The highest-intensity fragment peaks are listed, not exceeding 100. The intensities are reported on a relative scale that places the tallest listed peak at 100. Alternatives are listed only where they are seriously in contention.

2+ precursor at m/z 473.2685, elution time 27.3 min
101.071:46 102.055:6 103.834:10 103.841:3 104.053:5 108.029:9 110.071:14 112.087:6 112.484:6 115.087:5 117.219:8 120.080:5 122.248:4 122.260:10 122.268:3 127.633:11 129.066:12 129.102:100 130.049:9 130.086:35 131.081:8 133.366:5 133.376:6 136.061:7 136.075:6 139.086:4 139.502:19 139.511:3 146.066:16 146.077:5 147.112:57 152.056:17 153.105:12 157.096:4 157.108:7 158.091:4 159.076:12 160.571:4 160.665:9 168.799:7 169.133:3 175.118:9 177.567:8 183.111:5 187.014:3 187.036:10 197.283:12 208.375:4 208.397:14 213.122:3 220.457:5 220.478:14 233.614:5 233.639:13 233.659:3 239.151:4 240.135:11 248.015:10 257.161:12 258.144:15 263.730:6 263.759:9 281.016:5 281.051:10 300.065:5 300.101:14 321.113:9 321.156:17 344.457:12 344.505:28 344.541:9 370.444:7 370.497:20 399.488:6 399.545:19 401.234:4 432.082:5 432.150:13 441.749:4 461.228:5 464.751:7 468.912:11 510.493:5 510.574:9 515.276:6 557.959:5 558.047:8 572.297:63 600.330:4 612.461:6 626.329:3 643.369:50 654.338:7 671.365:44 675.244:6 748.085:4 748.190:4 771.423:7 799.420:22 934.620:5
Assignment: RMLNGVQK
Reliability: fairly high, 95%
Other contenders: none
PTMs: none; Molecular formula: C39H72N14O11S; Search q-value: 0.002; Precursor neutral mass: 944.522 Da; Residues the ladder does not order: R1-L3
Explained peaks:
101.071,imm Q
104.053,imm M
112.087,imm R-NH3
129.102,y_1-H2O
130.086,y_1-NH3
147.112,y_1
257.161,y_2-H2O
258.144,b_4²⁺
401.234,b_3
464.751,p-NH3²⁺
515.276,b_4
572.297,b_5
643.369,a_6
654.338,b_6-NH3
671.365,b_6
799.420,b_7

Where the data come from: Sample conditions: material: cell-free expression reaction (PURE system); time: 16 h at 37 °C; extract: tryptic digest. Protein digestion was performed with trypsin. The experiment used Q Exactive as its mass spectrometer.